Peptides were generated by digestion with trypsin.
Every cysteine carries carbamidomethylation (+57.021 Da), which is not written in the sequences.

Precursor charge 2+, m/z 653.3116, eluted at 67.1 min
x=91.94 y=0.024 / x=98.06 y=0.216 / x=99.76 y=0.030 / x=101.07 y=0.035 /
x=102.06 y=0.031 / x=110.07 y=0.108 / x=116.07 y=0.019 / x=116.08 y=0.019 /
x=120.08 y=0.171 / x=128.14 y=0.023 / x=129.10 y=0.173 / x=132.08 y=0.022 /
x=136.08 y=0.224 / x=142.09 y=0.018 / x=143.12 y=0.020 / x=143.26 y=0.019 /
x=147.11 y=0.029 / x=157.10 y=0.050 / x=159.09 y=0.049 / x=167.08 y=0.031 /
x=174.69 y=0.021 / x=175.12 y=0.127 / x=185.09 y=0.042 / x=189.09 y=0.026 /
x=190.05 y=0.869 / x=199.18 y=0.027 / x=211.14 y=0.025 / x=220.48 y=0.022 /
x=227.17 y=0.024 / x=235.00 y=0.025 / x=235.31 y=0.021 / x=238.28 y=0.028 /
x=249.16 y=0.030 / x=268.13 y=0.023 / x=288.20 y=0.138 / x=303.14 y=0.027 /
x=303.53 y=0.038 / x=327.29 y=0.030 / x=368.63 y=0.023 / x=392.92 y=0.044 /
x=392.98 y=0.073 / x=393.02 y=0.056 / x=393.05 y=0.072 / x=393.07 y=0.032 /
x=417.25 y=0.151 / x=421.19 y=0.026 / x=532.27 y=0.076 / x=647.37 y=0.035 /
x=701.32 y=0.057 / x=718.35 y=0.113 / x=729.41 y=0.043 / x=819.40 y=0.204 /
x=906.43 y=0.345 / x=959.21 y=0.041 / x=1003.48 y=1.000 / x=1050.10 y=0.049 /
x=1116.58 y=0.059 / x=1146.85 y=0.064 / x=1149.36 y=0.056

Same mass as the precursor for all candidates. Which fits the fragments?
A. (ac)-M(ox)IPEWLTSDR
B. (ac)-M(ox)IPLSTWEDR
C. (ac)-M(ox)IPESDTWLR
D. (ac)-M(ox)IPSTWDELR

D; (ac)-M(ox)IPSTWDELR. Counting the matched b and y ions gives 6 for A, 6 for B, 7 for C and 11 for D.

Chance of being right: 99%
Peak annotations:
E immonium: 102.06
int PS-CO: 157.10
W immonium: 159.09
int PS-H2O: 167.08
y1+: 175.12
int PS: 185.09
int ST: 189.09
b1+: 190.05
int IP: 211.14
y2+: 288.20
b2+: 303.14
y3+: 417.25
y4+: 532.27
y5-NH3+: 701.32
y5+: 718.35
y6+: 819.40
y7+: 906.43
y8+: 1003.48
y9+: 1116.58